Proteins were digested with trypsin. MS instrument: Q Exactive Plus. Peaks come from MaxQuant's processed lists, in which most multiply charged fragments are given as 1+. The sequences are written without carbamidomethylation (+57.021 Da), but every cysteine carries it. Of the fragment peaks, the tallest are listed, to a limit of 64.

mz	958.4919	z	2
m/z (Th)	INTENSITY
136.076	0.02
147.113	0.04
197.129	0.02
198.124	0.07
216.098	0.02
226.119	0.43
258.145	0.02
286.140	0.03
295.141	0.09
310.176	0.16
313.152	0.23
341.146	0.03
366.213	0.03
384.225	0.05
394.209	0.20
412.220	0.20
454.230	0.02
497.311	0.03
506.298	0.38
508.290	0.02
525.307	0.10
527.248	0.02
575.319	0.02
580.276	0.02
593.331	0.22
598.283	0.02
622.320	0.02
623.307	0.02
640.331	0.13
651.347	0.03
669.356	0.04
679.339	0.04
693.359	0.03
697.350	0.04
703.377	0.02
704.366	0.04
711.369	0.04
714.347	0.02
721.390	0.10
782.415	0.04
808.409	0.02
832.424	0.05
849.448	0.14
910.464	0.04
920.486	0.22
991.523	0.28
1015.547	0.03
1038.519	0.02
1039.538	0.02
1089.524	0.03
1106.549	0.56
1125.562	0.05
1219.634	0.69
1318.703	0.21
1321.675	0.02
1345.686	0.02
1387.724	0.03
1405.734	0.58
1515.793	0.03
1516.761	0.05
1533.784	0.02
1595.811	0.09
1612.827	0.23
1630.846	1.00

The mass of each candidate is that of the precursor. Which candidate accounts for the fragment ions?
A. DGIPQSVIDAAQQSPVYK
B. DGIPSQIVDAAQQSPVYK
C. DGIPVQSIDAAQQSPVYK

Candidate A. Number of matched b and y ions: 18 for A, 15 for B and 14 for C.

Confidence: 99%
Peak assignments:
1630.846: y_15
1219.634: y_11
1405.734: y_13
1106.549: y_10
226.119: int. PQ
506.298: y_4
991.523: y_9
1612.827: y_15-18
313.152: int. PQS
593.331: y_5
920.486: y_8
1318.703: y_12
412.220: int. PQSV
310.176: y_2
849.448: y_7
640.331: int. PQSVID
721.390: y_6
525.307: int. PQSVI
295.141: int. PQS-18
198.124: int. PQ-28
832.424: y_7-17
1516.761: y_14-17
697.350: b_7
679.339: b_7-18
147.113: y_1
704.366: y_6-17
669.356: a_7
1089.524: y_10-17
1387.724: y_13-18
1515.793: y_14-18
286.140: b_3
651.347: y_12-17^2
258.145: a_3
1533.784: y_14
136.076: imm. Y
598.283: b_6
580.276: b_6-18
216.098: int. QS
575.319: y_5-18
197.129: int. PV
703.377: y_13^2